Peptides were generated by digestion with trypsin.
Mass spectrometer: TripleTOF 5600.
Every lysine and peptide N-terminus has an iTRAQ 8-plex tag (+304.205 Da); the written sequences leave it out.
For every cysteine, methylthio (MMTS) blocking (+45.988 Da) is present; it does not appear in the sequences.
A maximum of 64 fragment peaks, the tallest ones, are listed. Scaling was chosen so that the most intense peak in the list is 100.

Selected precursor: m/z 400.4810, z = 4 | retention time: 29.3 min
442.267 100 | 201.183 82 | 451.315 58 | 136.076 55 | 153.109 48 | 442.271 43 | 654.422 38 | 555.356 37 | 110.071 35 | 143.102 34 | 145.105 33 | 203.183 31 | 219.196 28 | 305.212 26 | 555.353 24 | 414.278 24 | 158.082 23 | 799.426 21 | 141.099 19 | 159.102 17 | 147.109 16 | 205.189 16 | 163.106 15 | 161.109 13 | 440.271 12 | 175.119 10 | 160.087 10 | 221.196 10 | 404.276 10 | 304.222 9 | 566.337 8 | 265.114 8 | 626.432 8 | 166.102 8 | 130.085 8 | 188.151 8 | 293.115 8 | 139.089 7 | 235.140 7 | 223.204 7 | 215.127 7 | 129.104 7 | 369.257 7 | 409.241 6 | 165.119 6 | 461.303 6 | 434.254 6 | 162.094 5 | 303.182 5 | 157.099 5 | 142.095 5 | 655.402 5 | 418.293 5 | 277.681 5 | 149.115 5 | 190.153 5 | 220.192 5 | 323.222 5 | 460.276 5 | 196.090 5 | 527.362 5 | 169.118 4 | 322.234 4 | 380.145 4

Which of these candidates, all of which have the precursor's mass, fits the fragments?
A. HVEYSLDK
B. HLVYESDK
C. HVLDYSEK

Answer B: HLVYESDK.

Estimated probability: 0.99
Interpreted peaks: y1+ 451.32, immonium Y 136.08, b1+ 442.27, b3+ 654.42, b2+ 555.36, immonium H 110.07, whole tag 305.21, a1+ 414.28, y2+ 566.34, a3+ 626.43, b4++ 409.24, a2+ 527.36, int YES 380.15